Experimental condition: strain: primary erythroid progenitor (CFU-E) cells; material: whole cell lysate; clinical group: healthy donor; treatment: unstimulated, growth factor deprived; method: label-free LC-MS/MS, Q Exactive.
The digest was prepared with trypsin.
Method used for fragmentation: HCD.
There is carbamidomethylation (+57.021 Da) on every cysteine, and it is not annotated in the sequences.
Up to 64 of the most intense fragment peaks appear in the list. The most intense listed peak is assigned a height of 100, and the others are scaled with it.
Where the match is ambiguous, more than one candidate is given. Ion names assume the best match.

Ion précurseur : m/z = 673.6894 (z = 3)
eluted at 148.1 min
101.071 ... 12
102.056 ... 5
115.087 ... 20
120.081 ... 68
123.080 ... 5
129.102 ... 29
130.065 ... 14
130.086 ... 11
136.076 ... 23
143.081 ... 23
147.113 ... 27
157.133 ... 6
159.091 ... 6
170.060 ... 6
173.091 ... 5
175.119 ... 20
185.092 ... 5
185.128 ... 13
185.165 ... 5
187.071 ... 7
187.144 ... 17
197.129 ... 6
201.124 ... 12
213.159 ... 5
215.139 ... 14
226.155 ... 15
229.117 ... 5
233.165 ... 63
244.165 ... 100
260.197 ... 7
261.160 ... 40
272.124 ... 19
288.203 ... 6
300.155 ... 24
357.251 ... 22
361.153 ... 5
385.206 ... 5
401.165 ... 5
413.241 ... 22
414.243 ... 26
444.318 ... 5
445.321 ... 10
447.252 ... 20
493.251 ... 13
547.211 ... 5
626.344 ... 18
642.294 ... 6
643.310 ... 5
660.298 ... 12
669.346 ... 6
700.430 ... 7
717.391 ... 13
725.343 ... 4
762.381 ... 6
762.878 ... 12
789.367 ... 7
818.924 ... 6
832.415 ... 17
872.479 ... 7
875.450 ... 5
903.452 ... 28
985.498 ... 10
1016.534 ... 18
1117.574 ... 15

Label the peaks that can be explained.
147.113 = y(1) | 244.165 = y(2) | 357.251 = y(3) | 717.391 = y(6) | 832.415 = y(7) | 903.452 = y(8) | 1016.534 = y(9) | 1117.574 = y(10) | 261.160 = b(2) | 789.367 = b(7) | 129.102 = y(1)-H2O | 130.086 = y(1)-NH3 | 226.155 = y(2)-H2O | 643.310 = b(6)-H2O | 985.498 = b(9)-H2O | 233.165 = a(2) | 157.133 = internal-LA-CO | 185.128 = internal-LA | 187.071 = internal-AD | 187.144 = internal-LT-CO | 197.129 = internal-LT-H2O | 201.124 = internal-SL | 215.139 = internal-LT | 229.117 = internal-LD | 300.155 = internal-LAD | 361.153 = internal-CSL | 401.165 = internal-LDGD | 101.071 = immonium Q | 120.081 = immonium F

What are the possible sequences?
LFLDGDQLTLADCSLLPK
Confidence in the match: near certain, 99%
Other candidates: none close

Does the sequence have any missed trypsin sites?
None present.

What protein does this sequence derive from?
Chloride intracellular channel protein 2 (CLIC2, O15247), residues 172 to 189.